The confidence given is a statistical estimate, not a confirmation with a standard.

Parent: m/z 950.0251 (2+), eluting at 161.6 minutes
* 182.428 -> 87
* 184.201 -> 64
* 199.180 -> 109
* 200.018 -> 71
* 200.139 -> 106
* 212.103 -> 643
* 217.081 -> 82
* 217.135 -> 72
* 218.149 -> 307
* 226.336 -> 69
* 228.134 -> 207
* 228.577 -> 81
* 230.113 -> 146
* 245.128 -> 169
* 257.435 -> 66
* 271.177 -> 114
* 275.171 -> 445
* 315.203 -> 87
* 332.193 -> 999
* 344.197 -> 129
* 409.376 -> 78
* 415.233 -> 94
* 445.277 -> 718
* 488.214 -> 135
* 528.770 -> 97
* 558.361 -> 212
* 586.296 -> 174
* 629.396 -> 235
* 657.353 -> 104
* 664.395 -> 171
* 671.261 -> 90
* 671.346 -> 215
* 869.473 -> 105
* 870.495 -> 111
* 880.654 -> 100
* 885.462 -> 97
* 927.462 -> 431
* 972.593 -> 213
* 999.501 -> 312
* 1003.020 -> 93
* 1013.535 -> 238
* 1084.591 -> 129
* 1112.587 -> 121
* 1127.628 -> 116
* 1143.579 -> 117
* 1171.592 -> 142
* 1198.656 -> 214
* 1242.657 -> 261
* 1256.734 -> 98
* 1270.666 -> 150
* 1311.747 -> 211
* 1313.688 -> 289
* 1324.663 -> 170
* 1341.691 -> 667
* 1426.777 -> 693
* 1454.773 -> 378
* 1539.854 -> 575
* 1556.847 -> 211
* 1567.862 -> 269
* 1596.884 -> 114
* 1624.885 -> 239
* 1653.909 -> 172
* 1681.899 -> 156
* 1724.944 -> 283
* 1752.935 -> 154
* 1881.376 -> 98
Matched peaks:
ion	m/z
y2 +AK	218.149
y3 +G	275.171
y4 +G	332.193
y5 +L	445.277
y6 +I	558.361
y7 +A	629.396
y10 +PFV	972.593
y12 +QR	1256.734
y13 2+ +A	664.395
y15 +ND	1556.847
b3 +GTA	230.113
b9	927.462
b11 +PF	1171.592
b11 2+	586.296
b13 +VA	1341.691
b13 2+	671.346
b14 +I	1454.773
b15 +L	1567.862
b16 +G	1624.885
b17 +G	1681.899
b18 +A	1752.935
y2-H2O	200.139
b3-H2O	212.103
b13-NH3	1324.663
a13	1313.688
a14	1426.777
a15	1539.854
a16	1596.884
a17	1653.909
a18	1724.944
int PF-CO	217.135
int LN	228.134
int PF	245.128
int PFV	344.197
int PFVA	415.233
Proposed peptide: GTALNDAQRPFVAILGGAK
Reliability: almost certain, 99%
Precursor error: -0.9 ppm; Share of listed intensity explained: 73%; Bonds covered: 13 of 18; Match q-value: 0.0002; Source protein: Phosphoglycerate kinase (pgk, Q8KAE1); Location: 181-199; Taxon: Chlorobaculum tepidum; Measured neutral mass: 1898.036 Da; Peptide ends: one end was not made by the enzyme; Residues whose order the peaks leave open: G1-A3, N5-D6, Q8-R9, P10-F11

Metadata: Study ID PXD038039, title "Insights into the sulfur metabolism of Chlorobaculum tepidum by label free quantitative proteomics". Material from Chlorobaculum tepidum TLS was analysed. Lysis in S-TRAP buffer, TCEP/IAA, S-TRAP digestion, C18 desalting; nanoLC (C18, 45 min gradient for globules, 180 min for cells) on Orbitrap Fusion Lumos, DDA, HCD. Recorded for this sample: material: whole cell lysate; time: 40 hours post incubation. Digestion was done with trypsin. Fragmentation method: HCD.